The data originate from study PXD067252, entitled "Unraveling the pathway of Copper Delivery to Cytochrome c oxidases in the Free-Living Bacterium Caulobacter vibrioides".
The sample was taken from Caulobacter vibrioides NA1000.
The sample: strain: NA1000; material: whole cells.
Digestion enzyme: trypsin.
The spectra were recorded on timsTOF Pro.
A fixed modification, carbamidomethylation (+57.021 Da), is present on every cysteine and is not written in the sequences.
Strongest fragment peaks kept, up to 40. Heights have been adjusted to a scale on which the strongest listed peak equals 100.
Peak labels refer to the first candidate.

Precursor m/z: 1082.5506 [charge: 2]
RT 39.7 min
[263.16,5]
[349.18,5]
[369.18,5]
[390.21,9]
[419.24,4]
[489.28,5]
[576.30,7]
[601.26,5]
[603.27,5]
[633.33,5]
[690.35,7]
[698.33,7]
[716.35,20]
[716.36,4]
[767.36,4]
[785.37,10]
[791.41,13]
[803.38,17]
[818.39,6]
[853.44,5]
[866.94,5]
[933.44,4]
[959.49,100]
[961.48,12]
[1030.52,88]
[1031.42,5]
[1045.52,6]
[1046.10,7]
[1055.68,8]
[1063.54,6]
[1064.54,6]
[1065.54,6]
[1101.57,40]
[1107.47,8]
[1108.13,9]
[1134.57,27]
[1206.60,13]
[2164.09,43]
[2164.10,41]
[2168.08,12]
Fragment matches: 390.21 -> y4, 489.28 -> y5 +V, 576.30 -> y6 +S, 633.33 -> y7 +G, 690.35 -> y8 +G, 791.41 -> y9 +T, 959.49 -> y11 +PA, 1030.52 -> y12 +A, 1101.57 -> y13 +A, 603.27 -> b6, 716.35 -> b7 +L, 803.38 -> b8 +S, 1063.54 -> b10 +FL, 1134.57 -> b11 +A, 716.36 -> y16-NH3++, 369.18 -> b4-H2O, 698.33 -> b7-H2O, 785.37 -> b8-H2O, 1045.52 -> b10-H2O, 2164.09 -> prec, 1064.54 -> b10 13C, 1065.54 -> b10 13C2
Peptide: AVESTDLSFLAAPATGGSVGASR
Probability: 99%
Molecular formula: C92H150N26O34 | Theoretical neutral mass: 2163.0808 Da | Bond coverage: 12 of 22 | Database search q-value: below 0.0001 | Species: Caulobacter vibrioides | Residues whose order the peaks leave open: A1-D6, F9-L10, P13-A14, G20-R23